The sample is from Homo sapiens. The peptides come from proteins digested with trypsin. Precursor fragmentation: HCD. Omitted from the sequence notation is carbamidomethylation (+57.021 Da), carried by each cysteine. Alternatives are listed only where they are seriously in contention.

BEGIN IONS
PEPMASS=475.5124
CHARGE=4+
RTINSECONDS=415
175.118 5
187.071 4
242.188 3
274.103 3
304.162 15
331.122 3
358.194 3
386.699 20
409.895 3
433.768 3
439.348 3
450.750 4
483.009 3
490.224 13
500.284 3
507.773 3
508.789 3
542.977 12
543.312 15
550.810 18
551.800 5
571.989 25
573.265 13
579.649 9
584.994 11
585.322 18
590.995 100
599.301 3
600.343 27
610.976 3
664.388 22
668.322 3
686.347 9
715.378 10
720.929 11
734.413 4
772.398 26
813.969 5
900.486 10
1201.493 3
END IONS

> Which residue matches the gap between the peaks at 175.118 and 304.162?
The observed gap, 129.044, agrees with the residue mass of glutamate (E), 129.043.

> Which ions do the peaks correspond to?
  175.118 y1 +R
  304.162 y2 +E
  490.224 y4 +GE
  715.378 y6 +PK
  358.194 y6++
  772.398 y7 +G
  386.699 y7++
  550.810 y10++ +TVK
  600.343 y11++ +V
  664.388 y12++ +K
  720.929 y13++ +L
  813.969 y15++ +GE
  542.977 y15+++
  571.989 y16+++ +S
  590.995 y17+++ +G
  900.486 b10
  450.750 b10++
  500.284 b11++ +V
  187.071 internal GE
  242.188 internal LK
  274.103 internal SGE
  543.312 y15+++ 13C

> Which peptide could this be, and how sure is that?
GAGSGELKVTVKGPKGEER 0.99

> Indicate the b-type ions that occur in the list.
b10 and b11.